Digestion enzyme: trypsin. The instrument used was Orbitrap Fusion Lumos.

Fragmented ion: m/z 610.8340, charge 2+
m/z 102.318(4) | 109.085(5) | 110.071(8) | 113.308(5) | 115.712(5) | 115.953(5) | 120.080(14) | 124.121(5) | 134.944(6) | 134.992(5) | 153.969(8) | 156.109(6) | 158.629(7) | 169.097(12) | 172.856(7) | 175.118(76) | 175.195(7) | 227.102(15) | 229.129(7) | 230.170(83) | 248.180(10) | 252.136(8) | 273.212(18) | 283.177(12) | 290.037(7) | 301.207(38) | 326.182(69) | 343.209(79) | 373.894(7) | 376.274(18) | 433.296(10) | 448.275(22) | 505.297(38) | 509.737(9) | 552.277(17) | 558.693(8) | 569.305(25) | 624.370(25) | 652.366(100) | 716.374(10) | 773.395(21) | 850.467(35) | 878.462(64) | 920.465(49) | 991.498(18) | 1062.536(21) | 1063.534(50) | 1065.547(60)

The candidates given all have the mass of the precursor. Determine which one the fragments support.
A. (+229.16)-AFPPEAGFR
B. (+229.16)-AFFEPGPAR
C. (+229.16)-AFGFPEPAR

It's C: (+229.16)-AFGFPEPAR. Matching the b and y ions to the spectrum gives 5 for A, 7 for B and 11 for C.

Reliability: high
Fragment assignments:
  120.080 immonium F
  169.097 PA internal
  175.118 y1
  227.102 PE internal
  229.129 y2-NH3
  230.170 whole tag
  273.212 a1
  301.207 b1
  326.182 y3-NH3
  343.209 y3
  448.275 b2
  505.297 b3
  552.277 y5-NH3
  569.305 y5
  624.370 a4
  652.366 b4
  716.374 y6
  773.395 y7
  850.467 a6
  878.462 b6
  920.465 y8